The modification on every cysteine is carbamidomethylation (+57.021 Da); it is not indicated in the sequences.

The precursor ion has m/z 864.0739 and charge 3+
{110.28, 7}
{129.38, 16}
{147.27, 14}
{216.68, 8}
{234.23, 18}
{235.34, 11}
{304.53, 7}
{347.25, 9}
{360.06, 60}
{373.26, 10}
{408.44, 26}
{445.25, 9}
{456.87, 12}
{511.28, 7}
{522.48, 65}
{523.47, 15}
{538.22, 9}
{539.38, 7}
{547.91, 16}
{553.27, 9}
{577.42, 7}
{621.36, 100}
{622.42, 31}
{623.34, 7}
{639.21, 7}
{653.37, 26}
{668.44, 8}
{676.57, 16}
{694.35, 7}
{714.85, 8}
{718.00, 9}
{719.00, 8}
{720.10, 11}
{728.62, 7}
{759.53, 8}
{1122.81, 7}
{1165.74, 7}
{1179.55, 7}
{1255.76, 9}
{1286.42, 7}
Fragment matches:
147.27  y1 +K
234.23  y2 +S
347.25  y3 +I
728.62  y19^3
522.48  b4
621.36  b5 +V
360.06  b6^2 +P
408.44  b7^2 +P
456.87  b8^2 +P
694.35  y6-17
110.28  Imm-H
523.47  b4 iso1
622.42  b5 iso1
Sequences that fit:
- RSYDVPPPPM[Oxidation]EPDHPFYSNISK with an M+1 precursor (0.45)
- RSYDVPPPPM[Oxidation]EPDHPFYSN[Deamidated]ISK (0.30)
Neutral mass: 2589.200 Da (M+1 peak)

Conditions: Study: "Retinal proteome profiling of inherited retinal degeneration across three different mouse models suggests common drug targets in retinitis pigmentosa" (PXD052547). Sample from Mus musculus. The sample: material: retina; genotype: RhoP23H/WT heterozygous; health: retinitis pigmentosa model (autosomal dominant). Protease used: trypsin. How were the spectra acquired? On Orbitrap Fusion Lumos, using HCD. The fragment scans are low resolution (about ±0.5 m/z).